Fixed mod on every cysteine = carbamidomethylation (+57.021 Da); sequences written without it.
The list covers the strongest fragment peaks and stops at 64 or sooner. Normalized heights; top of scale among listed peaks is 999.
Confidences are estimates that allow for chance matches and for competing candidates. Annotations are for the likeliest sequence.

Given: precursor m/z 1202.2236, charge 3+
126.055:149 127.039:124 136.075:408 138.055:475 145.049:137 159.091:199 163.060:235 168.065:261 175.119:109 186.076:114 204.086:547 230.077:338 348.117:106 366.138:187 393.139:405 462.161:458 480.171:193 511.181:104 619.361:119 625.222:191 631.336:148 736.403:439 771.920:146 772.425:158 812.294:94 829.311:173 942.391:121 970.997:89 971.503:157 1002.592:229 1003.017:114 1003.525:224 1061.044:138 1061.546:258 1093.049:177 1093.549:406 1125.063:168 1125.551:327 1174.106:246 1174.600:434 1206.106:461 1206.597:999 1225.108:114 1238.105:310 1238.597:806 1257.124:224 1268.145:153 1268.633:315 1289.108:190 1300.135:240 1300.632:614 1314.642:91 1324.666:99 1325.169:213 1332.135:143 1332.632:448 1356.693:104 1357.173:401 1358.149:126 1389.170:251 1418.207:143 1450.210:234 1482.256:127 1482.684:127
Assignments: imm Y 136.075 | imm W 159.091 | y1 175.119 | b2 230.077 | b3 393.139 | b4-H2O 462.161 | b4 480.171 | y5 619.361 | b5-H2O 625.222 | y11^2+ 631.336 | y13^2+ 736.403 | y14^2+ 771.920 | y14^2+ iso1 772.425 | b6-NH3 812.294 | b6 829.311 | b7 942.391 | y18-CH4SO^2+ 970.997 | y18-CH4SO^2+ iso1 971.503 | y8 1002.592 | y18^2+ 1003.017 | y18^2+ iso1 1003.525 | y20-CH4SO^2+ 1093.049 | y20-CH4SO^2+ iso1 1093.549 | y20^2+ 1125.063 | y22^2+ 1238.105 | y22^2+ iso1 1238.597 | y24-CH4SO^2+ 1300.135 | y24-CH4SO^2+ iso1 1300.632 | y24^2+ 1332.135
Assignment: NDYSYWLSTPEPM[Oxidation]PM[Oxidation]SMAPISGDNIRPFISR
Certainty: about even
Other contenders: NDYSYWLSTPEPM[Oxidation]PMSM[Oxidation]APISGDNIRPFISR, less likely; NDYSYWLSTPEPMPM[Oxidation]SM[Oxidation]APISGDNIRPFISR, less likely
The peaks do not settle the modification site.
From protein: Collagen alpha-1(IV) chain (Col4a1, P02463)
Protein positions: 1517-1547
Protein's organism: Mus musculus
Precursor neutral mass: 3603.649 Da

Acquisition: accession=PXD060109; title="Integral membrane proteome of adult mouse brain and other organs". The sample was sourced from Mus musculus. Conditions of this sample: genotype: wild type; material: lung; extract: integral membrane fraction (carbonate-extracted); time: adult. Enzyme used for proteolysis: trypsin.